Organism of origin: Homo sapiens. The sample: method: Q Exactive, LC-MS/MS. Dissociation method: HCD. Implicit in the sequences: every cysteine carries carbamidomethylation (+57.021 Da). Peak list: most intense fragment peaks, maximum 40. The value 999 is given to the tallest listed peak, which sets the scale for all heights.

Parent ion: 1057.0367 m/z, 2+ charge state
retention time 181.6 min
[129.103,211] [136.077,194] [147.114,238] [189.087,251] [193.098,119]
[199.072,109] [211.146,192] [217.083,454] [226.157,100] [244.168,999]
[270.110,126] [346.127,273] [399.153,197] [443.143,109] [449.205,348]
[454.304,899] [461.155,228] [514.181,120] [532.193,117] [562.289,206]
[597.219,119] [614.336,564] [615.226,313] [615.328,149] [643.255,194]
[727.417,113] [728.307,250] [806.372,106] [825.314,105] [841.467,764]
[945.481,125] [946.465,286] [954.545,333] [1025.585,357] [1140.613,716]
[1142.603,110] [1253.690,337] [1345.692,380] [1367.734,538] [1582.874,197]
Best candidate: SEEDATLNLN(+0.98)AINLCPLPK (confidence 0.99)
Modified residues: deamidation on N10
Chemical formula: C90H149N23O33S
Monoisotopic mass: 2112.0409 Da
Matched intensity: 76%
From protein: Fructose-bisphosphate aldolase B (ALDOB, P05062)
Residues: 276-294
Species: Homo sapiens
Neutral mass: 2112.059 Da
Residues whose order the peaks leave open: S1-E2, T6-L7, P16-L17
Annotation:
[129.103,211][y1-H2O] [136.077,194][?] [147.114,238][y1] [189.087,251][a2] [193.098,119][?]
[199.072,109][b2-H2O] [211.146,192][PL internal] [217.083,454][b2] [226.157,100][y2-H2O] [244.168,999][y2]
[270.110,126][?] [346.127,273][b3] [399.153,197][?] [443.143,109][b4-H2O] [449.205,348][?]
[454.304,899][y4] [461.155,228][b4] [514.181,120][b5-H2O] [532.193,117][b5] [562.289,206][y10-NH3++]
[597.219,119][?] [614.336,564][y5] [615.226,313][b6-H2O] [615.328,149][?] [643.255,194][?]
[727.417,113][y6] [728.307,250][b7-H2O] [806.372,106][?] [825.314,105][?] [841.467,764][y7]
[945.481,125][?] [946.465,286][?] [954.545,333][y8] [1025.585,357][y9] [1140.613,716][y10]
[1142.603,110][?] [1253.690,337][y11] [1345.692,380][?] [1367.734,538][y12] [1582.874,197][?]